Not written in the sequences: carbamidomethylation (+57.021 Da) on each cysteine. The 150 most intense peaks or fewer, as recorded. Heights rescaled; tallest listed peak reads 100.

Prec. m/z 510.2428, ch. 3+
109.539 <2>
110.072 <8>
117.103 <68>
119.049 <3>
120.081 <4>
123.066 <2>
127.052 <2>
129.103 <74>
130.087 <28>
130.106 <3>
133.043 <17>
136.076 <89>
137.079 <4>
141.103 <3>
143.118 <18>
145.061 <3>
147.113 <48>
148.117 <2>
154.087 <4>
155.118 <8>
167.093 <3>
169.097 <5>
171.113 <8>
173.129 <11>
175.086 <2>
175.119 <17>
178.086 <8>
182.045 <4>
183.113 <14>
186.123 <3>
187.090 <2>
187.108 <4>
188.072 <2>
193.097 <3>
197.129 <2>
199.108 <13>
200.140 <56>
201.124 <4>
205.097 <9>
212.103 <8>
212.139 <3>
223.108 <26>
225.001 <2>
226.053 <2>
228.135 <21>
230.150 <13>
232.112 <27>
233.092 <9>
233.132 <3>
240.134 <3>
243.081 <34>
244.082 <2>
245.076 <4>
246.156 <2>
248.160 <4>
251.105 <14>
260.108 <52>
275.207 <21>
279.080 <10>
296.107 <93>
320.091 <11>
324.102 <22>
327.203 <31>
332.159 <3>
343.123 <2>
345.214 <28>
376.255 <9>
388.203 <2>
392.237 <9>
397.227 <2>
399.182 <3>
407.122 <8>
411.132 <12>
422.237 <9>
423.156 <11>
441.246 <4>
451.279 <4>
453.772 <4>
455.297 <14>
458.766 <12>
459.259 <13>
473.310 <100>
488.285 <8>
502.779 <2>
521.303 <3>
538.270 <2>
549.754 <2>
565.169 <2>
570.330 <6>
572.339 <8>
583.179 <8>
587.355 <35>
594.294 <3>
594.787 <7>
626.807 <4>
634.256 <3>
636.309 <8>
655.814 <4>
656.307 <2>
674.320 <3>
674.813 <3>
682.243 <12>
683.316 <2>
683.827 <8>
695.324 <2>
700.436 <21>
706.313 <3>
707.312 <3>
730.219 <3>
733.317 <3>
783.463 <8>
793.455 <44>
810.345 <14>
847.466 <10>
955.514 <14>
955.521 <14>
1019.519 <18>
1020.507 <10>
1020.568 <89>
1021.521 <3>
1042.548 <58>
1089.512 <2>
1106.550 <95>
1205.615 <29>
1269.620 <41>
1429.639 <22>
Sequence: VCYSGDM[Oxidation]LNPTKK (confident, 99%)
Modifications: oxidation on M7; Molecular formula: C64H105N17O22S2; Mass error: +0.3 ppm; Backbone bonds with an ion: 11 of 12; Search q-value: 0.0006; Source protein: Pyruvate carboxylase (SMACR_05967, A0A8S8ZUM7); Protein positions: 677-689; Species: Sordaria macrospora; Observed mass: 1527.707 Da; Specificity: one end was not made by the enzyme
Fragment ions: 129.103 = y1-H2O+ | 130.087 = y1-NH3+ | 130.106 = y1-H2O+ 13C | 133.043 = Imm-C(cam) | 136.076 = Imm-Y | 137.079 = Imm-Y 13C | 147.113 = y1+ | 148.117 = y1+ 13C | 232.112 = a2+ | 260.108 = b2+ | 275.207 = y2+ | 320.091 = int. GDM[Oxidation] | 327.203 = int. PTK | 376.255 = y3+ | 407.122 = int. SGDM[Oxidation] | 411.132 = int. CYS | 441.246 = int. NPTK | 455.297 = y4-H2O+ | 473.310 = y4+ | 570.330 = y5-NH3+ | 587.355 = y5+ | 626.807 = y11-NH3++ | 682.243 = b6+ | 700.436 = y6+ | 706.313 = y12-H2O++ | 847.466 = y7+ | 955.521 = y9-CH4SO+ | 1019.519 = y9+ | 1042.548 = y10-CH4SO+ | 1089.512 = y10-NH3+ | 1106.550 = y10+ | 1205.615 = y11-CH4SO+ | 1269.620 = y11+ | 1429.639 = y12+

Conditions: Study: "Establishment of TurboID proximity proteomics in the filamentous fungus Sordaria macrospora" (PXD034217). Origin (species): Sordaria macrospora. Protease: trypsin. The instrument in this experiment was Q Exactive HF. Note that fragments of known charge are reported as if singly charged.